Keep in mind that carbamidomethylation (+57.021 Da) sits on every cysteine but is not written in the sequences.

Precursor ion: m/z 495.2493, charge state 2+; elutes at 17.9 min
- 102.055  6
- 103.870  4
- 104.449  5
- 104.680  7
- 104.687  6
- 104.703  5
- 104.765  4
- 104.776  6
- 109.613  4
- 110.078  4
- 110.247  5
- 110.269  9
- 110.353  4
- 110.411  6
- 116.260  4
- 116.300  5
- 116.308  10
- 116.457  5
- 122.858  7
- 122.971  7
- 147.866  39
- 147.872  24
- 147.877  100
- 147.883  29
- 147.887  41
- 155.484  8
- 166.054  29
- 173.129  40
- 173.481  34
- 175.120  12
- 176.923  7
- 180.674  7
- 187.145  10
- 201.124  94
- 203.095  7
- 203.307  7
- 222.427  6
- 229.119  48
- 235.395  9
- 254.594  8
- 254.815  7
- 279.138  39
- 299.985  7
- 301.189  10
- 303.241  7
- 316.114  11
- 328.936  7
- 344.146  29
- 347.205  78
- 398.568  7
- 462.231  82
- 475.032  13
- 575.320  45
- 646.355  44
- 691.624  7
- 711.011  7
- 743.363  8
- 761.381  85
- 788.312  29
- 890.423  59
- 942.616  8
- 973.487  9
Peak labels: 102.055 -> imm(E); 175.120 -> y1; 201.124 -> a2; 229.119 -> b2; 316.114 -> EDA internal; 344.146 -> b3; 347.205 -> y3; 462.231 -> y4; 575.320 -> y5; 646.355 -> y6; 761.381 -> y7; 890.423 -> y8
Putative IDs:
#1 VEDALN(deam)ATR (confident)
Mods: deamidation on N6; Mass error: +1.5 ppm; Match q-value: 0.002; Protein: Chaperonin GroEL (groEL, Q72AL6); Protein positions: 396-404; Precursor neutral mass: 988.484 Da

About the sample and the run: Derived from Nitratidesulfovibrio vulgaris str. Hildenborough. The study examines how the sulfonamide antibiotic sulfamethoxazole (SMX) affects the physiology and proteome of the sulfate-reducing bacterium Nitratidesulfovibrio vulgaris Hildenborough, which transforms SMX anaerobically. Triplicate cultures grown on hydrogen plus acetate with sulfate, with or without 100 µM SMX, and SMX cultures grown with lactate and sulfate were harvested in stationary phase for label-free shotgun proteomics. Protein digestion was performed with trypsin. Mass spectrometer: Orbitrap Fusion. Fragmentation method: HCD.